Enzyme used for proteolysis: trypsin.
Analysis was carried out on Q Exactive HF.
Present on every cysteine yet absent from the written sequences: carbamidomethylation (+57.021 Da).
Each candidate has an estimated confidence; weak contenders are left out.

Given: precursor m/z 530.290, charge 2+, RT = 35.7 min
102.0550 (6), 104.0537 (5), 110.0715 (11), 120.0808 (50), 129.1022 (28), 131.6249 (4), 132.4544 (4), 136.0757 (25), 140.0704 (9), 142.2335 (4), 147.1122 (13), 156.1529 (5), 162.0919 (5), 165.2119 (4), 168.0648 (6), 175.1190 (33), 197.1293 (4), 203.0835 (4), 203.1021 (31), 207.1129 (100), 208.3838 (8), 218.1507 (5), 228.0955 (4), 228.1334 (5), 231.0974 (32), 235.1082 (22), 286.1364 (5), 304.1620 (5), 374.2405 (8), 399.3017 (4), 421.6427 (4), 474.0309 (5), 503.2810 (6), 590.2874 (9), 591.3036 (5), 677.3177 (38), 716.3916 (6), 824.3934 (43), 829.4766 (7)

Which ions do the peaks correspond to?
102.0550 = Imm-E, 129.1022 = y1-H2O, 147.1122 = y1, 203.1021 = a2, 218.1507 = y2, 231.0974 = b2, 374.2405 = y4, 503.2810 = y5, 716.3916 = y7, 829.4766 = y8

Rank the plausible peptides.
TEINVEGVAK (prob. 99%)

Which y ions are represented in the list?
y1, y2, y4, y5, y7 and y8.